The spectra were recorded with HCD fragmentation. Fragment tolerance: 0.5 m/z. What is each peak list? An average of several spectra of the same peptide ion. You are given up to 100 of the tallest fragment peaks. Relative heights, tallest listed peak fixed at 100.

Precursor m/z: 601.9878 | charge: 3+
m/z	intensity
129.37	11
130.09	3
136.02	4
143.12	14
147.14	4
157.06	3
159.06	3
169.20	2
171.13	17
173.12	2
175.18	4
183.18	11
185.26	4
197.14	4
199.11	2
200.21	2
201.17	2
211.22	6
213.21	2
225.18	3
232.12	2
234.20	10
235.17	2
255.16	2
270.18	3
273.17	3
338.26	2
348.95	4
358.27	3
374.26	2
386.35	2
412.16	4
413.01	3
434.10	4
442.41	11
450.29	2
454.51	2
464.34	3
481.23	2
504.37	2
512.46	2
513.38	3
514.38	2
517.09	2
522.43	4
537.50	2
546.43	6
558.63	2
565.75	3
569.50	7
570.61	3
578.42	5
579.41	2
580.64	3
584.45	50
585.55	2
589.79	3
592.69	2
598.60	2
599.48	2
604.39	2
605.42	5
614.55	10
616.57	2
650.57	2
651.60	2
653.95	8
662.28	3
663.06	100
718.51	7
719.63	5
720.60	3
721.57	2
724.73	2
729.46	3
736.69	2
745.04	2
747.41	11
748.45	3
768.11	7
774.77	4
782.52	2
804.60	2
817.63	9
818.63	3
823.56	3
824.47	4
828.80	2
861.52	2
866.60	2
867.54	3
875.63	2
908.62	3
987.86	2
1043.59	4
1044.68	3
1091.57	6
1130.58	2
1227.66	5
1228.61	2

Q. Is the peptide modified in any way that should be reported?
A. The answer is no.

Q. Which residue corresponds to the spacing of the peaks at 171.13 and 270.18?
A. Peak-to-peak difference 99.05; matches valine (V), residue mass 99.07.

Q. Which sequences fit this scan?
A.
1. AVVPLPPSPAKPADDDSK [secure, 99%]

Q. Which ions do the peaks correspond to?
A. 147.14 -> y1+; 234.20 -> y2+; 464.34 -> y4+; 747.41 -> y7+; 1043.59 -> y10+; 522.43 -> y10++; 1130.58 -> y11+; 1227.66 -> y12+; 614.55 -> y12++; 663.06 -> y13++; 442.41 -> y13+++; 768.11 -> y15++; 817.63 -> y16++; 171.13 -> b2+; 270.18 -> b3+; 143.12 -> a2+; 748.45 -> y7+ isotope; 1044.68 -> y10+ isotope; 1228.61 -> y12+ isotope

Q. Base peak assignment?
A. m/z 663.06 = y13++; the last 13 residues (PPSPAKPADDDSK), charge 2+.